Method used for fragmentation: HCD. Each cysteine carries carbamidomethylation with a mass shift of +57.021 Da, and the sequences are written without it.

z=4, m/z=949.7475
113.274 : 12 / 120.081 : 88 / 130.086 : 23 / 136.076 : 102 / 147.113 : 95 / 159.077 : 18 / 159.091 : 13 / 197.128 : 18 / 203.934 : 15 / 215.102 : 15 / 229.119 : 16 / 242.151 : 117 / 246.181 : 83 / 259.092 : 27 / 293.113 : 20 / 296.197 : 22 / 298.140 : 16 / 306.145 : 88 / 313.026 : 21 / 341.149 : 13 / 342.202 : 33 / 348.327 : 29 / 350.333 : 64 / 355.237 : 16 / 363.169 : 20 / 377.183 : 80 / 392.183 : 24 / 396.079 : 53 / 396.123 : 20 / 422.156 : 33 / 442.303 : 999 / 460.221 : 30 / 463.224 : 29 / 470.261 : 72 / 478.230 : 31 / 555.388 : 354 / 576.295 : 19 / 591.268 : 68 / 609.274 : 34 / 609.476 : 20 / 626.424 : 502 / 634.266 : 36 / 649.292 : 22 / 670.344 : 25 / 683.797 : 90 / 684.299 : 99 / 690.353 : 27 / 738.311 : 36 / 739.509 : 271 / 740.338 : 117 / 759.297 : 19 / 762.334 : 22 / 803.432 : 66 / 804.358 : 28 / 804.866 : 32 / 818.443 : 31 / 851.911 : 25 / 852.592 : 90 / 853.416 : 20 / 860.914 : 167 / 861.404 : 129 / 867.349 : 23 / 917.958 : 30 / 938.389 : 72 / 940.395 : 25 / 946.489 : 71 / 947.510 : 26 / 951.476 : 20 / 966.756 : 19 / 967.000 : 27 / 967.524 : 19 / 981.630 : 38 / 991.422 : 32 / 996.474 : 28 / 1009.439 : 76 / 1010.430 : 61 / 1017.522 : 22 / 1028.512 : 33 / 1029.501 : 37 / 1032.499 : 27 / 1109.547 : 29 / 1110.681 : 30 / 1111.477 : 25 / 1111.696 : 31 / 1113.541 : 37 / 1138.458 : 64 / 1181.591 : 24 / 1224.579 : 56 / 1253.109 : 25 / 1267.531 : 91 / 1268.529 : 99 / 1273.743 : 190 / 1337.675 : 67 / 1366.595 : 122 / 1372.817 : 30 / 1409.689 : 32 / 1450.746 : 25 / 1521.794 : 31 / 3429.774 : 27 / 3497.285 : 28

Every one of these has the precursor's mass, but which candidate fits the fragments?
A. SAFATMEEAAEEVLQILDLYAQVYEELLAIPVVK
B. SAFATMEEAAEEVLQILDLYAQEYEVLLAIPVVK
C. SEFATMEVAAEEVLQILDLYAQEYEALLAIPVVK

It's A: SAFATMEEAAEEVLQILDLYAQVYEELLAIPVVK. Compare the matched b and y ions: 23 for A, 20 for B and 7 for C.

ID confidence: near certain, 99%
Peak assignments: imm(F) = 120.081; y1-NH3 = 130.086; imm(Y) = 136.076; y1 = 147.113; b2 = 159.077; int(PV) = 197.128; int(EV) = 229.119; int(LQ) = 242.151; y2 = 246.181; int(EE) = 259.092; int(YE) = 293.113; int(PVV) = 296.197; b3 = 306.145; int(EVL) = 342.202; int(LQI) = 355.237; int(YAQ) = 363.169; b4 = 377.183; int(DLY) = 392.183; int(YEE) = 422.156; y4 = 442.303; b5-H2O = 460.221; int(EVLQ) = 470.261; b5 = 478.230; y5 = 555.388; b6-H2O = 591.268; b6 = 609.274; y6 = 626.424; b7 = 738.311; y7 = 739.509; y8 = 852.592; b8 = 867.349; b9 = 938.389; y9 = 981.630; b10-H2O = 991.422; b10 = 1009.439; y10 = 1110.681; b11 = 1138.458; b12 = 1267.531; b12 isotope = 1268.529; y11 = 1273.743; b13 = 1366.595; y12 = 1372.817